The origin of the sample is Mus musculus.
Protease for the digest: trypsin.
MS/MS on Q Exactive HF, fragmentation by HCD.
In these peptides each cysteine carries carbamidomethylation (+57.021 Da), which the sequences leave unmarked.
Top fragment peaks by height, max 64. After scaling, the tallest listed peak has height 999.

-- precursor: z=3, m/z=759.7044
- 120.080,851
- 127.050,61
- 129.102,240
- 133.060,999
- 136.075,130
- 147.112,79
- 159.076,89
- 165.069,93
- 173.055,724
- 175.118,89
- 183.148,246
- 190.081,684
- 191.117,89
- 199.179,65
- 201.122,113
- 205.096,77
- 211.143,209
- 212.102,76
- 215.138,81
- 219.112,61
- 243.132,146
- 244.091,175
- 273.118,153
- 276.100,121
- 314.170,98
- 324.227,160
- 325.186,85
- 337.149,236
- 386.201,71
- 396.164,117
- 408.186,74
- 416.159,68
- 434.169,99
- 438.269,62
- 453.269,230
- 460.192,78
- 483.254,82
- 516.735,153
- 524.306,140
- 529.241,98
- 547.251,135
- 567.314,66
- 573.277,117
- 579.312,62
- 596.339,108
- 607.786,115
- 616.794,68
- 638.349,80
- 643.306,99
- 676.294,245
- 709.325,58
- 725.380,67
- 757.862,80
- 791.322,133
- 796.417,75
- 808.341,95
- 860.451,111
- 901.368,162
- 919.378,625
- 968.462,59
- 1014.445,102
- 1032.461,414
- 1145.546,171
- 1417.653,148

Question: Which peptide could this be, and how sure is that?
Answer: M(+15.99)QGTLEDQIISANPLLEAFGN
Chance of being right: 0.99

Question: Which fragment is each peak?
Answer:
120.080: F immonium
133.060: y1
159.076: internal GT
173.055: y2-NH3
183.148: internal PL-CO
190.081: y2
191.117: internal AF-CO
201.122: internal IS
205.096: internal FG
211.143: internal PL
212.102: b2-CH4SO
215.138: internal TL
219.112: internal AF
243.132: internal LE
244.091: internal DQ
273.118: internal SAN
276.100: b2
314.170: internal LEA
324.227: internal PLL
325.186: internal NPL
337.149: y3
386.201: internal ISAN
408.186: y4
416.159: b4-H2O
434.169: b4
438.269: internal NPLL
453.269: internal PLLE
483.254: b5-CH4SO
524.306: internal PLLEA
529.241: b5-H2O
547.251: b5
676.294: b6
791.322: b7
860.451: y8
901.368: b8-H2O
919.378: b8
968.462: b9-CH4SO
1014.445: b9-H2O
1032.461: b9
1145.546: b10
1417.653: b13

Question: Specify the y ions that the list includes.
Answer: y1, y2, y3, y4 and y8.

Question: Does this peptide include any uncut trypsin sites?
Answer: None were missed.